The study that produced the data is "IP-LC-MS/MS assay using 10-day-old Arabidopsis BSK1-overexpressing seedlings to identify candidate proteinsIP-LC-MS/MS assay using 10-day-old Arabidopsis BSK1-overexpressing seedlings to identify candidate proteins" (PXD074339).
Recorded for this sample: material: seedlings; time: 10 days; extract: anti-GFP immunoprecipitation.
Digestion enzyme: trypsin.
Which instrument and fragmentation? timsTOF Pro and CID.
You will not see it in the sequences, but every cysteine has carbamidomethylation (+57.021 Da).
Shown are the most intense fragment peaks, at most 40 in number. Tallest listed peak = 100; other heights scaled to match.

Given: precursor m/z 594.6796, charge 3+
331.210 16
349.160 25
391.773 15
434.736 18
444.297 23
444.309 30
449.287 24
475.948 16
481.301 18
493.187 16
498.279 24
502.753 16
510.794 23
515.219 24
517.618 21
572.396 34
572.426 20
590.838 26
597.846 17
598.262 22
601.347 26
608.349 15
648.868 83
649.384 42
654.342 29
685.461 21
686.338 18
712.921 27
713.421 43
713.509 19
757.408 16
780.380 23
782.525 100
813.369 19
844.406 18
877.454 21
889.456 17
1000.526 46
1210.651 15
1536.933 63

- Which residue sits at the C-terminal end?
  That is arginine (R).

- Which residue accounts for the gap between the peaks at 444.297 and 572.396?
  They sit 128.099 apart, and that matches lysine (K) (residue mass 128.095).

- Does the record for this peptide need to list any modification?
  No modification to report.

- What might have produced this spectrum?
  MLIKPNSTDPLKLGVR
Confidence in the match: 0.99

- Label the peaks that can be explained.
  - 331.210: y3
- 444.297: y4
- 572.396: y5
- 685.461: y6
- 782.525: y7
- 391.773: y7++
- 449.287: y8++
- 648.868: y12++
- 712.921: y13++
- 1000.526: b9
- 1210.651: b11
- 434.736: b8-NH3++
- 713.421: y13++ 13C

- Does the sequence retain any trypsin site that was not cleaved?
  Count: 1. Location: after K12.

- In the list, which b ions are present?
  b9 and b11.

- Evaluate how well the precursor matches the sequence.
  Expected m/z 594.6817; deviation -3.6 ppm.

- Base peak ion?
  m/z: 782.525 | Ion: y7 | Description: the last 7 residues (PLKLGVR), charge 1+